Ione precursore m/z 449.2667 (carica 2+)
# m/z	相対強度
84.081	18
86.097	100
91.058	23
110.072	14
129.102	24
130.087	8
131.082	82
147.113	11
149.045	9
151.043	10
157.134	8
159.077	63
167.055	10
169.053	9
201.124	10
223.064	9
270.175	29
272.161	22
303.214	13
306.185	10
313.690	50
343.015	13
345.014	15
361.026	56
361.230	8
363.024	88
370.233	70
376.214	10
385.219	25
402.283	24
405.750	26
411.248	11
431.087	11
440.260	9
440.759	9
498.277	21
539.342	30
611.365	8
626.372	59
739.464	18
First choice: SALSHVRK
Estimated probability: 99%
Calculated monoisotopic mass: 896.5192 Da
Precursor error: -0.4 ppm
Backbone bonds with an ion: 7 of 7
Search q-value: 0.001
From protein: Protein LSM12 (Lsm12, Q9D0R8)
Residues: 157-164
Species: Mus musculus
Peak assignments: Imm-K-NH3 (84.081) | Imm-L/I (86.097) | Imm-H (110.072) | y1-H2O (129.102) | y1-NH3 (130.087) | a2 (131.082) | y1 (147.113) | b2 (159.077) | LS internal (201.124) | y4^2 (270.175) | b3 (272.161) | y2 (303.214) | y5^2 (313.690) | y6-H2O^2 (361.230) | y6^2 (370.233) | b7^2 (376.214) | y3 (402.283) | y7^2 (405.750) | p-H2O^2 (440.260) | p-H2O^2 isotope (440.759) | y4 (539.342) | y5 (626.372) | y6 (739.464)

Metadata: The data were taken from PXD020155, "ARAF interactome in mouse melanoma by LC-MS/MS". Derived from Mus musculus. Sample conditions: strain: NRAS-mutated mouse melanoma cells; material: cultured melanoma cells; medium: HAM F-12 with 10% fetal bovine serum; extract: anti-ARAF immunoprecipitation, on-bead tryptic digest. Peptides were generated by digestion with trypsin. MS/MS on Q Exactive HF-X, fragmentation by HCD.